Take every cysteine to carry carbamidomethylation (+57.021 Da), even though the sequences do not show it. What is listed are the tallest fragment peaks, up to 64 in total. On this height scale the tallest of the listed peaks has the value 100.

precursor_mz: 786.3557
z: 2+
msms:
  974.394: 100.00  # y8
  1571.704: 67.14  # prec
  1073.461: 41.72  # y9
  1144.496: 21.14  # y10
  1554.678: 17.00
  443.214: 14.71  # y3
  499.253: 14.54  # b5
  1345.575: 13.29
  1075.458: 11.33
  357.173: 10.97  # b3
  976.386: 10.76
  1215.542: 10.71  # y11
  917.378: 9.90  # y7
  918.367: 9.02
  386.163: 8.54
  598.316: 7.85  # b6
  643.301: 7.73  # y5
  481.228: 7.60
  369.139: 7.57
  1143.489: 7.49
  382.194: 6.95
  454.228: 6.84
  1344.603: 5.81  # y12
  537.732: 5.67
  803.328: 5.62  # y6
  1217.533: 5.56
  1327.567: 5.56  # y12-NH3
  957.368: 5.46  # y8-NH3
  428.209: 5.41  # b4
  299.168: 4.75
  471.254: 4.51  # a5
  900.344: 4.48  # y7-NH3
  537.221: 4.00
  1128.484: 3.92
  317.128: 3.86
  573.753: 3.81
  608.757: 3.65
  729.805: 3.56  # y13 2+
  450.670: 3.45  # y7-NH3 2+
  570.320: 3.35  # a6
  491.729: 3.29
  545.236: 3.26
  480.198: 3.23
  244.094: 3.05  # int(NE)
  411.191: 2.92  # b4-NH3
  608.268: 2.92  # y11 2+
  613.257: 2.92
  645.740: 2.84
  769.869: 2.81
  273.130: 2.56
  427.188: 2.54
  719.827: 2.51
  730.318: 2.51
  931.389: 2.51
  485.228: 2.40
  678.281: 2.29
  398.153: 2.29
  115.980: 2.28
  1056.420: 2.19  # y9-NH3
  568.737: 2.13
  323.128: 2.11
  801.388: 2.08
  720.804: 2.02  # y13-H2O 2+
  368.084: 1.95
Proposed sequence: LNEAAVGNCAEHMR (99%)
PTMs: only the fixed ones | Calculated mass: 1570.6980 Da | Share of listed intensity explained: 66% | Cleavages seen: 10 of 13 | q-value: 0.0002 | Source protein: Coiled-coil-helix-coiled-coil-helix domain-containing protein 5 (Chchd5, Q9CQP3) | Position in protein: 71-84 | Measured neutral mass: 1570.697 Da | Residues whose order the peaks leave open: A10-E11, H12-R14

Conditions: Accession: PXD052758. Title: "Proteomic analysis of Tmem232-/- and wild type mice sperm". The sample was taken from Mus musculus. Sample conditions: material: sperm from caudal epididymis; time: 8 weeks old; multiplexed genotypes: Tmem232 knockout and wild type. The peptides result from digestion with trypsin. Instrument = timsTOF Pro. The software merged each recognised isotope cluster into one peak at charge 1.